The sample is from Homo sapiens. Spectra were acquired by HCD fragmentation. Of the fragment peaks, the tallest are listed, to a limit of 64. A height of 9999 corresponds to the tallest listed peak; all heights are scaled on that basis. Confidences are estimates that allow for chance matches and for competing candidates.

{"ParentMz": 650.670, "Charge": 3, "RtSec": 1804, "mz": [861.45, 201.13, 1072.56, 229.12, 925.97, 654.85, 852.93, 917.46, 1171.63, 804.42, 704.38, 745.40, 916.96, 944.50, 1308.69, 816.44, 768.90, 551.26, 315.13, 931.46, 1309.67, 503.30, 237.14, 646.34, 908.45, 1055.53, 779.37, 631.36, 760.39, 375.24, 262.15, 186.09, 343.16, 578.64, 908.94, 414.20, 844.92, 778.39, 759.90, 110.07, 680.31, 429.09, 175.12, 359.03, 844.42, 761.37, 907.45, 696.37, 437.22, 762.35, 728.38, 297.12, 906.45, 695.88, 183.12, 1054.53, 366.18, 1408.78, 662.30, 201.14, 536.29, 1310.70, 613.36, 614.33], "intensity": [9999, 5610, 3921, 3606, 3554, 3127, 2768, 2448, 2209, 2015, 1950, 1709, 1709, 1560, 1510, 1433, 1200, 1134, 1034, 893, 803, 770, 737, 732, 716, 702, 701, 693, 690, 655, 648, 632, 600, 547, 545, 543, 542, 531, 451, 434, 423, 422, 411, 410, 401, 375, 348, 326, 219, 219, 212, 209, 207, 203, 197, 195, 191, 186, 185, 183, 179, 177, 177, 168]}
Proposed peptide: VENAEVHVQQANQQLSR (high, 99%)
Chemical formula: C80H132N28O29
Explained intensity: 86%
Protein match: Syntaxin-7 (STX7, O15400)
Position in protein: 210-226
Neutral mass: 1948.988 Da
Order taken from the database: none
Identified fragments:
mz,ion
861.45,y15^2
201.13,a2
1072.56,y9
229.12,b2
925.97,y16^2
654.85,y11^2
852.93,y15-NH3^2
917.46,y16-NH3^2
1171.63,y10
804.42,y14^2
704.38,y12^2
745.40,y6
916.96,y16-H2O^2
944.50,y8
1308.69,y11
816.44,y7
768.90,y13^2
315.13,int ENA
503.30,y4
237.14,int VH
646.34,y11-NH3^2
1055.53,y9-NH3
779.37,b7
631.36,y5
760.39,y13-NH3^2
375.24,y3
262.15,y2
186.09,int NA
343.16,b3
414.20,b4
844.92,b15^2
759.90,y13-H2O^2
110.07,Imm-H
175.12,y1
437.22,int AEVH
762.35,b7-NH3
728.38,y6-NH3
297.12,int ENA-H2O
366.18,int EVH
614.33,y5-NH3